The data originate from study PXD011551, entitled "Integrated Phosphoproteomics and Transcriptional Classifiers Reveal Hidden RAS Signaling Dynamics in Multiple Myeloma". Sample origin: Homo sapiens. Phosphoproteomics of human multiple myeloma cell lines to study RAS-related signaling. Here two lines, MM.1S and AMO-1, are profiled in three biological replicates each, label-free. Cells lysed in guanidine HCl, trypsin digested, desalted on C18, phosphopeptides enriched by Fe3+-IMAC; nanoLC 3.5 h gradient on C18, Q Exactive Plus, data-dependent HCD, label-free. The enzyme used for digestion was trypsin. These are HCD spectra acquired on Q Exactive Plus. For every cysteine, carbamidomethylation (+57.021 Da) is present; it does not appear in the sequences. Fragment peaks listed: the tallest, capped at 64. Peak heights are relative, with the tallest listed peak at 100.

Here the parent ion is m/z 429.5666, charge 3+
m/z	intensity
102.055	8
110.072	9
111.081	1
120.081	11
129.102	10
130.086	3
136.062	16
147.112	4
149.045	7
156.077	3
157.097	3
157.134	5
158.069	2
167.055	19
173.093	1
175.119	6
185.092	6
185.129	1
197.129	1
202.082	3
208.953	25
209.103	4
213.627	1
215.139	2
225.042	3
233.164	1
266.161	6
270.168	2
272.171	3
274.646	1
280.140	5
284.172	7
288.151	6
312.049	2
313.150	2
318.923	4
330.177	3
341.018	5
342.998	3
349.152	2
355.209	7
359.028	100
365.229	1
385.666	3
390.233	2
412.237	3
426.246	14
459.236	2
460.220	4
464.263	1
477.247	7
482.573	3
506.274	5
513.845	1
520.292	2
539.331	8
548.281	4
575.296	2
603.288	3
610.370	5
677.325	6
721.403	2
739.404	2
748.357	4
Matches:
1) KSNFAEALAAHK, confident, 99%
PTMs: none
Monoisotopic mass: 1285.6779 Da
Error: +0.1 ppm
Explained intensity: 35%
Cleavages seen: 9 of 11
Source protein: Protein disulfide-isomerase (P4HB, P07237)
Location: 31-42
Observed mass: 1285.678 Da
Interpreted peaks: y4 at 426.25 | immonium F at 120.08 | y1-H2O at 129.10 | immonium H at 110.07 | y5 at 539.33 | immonium E at 102.06 | y2 at 284.17 | b4 at 477.25 | y3 at 355.21 | b6 at 677.33 | y2-H2O at 266.16 | y6 at 610.37 | int AAH at 280.14 | b5 at 548.28 | b7 at 748.36 | b4-NH3 at 460.22 | y1 at 147.11 | b3 at 330.18 | y1-NH3 at 130.09 | y7 at 739.40 | b3-NH3 at 313.15 | y5^2+ at 270.17 | b4-H2O at 459.24 | int SNF at 349.15 | y7-H2O at 721.40 | y4^2+ at 213.63 | b5^2+ at 274.65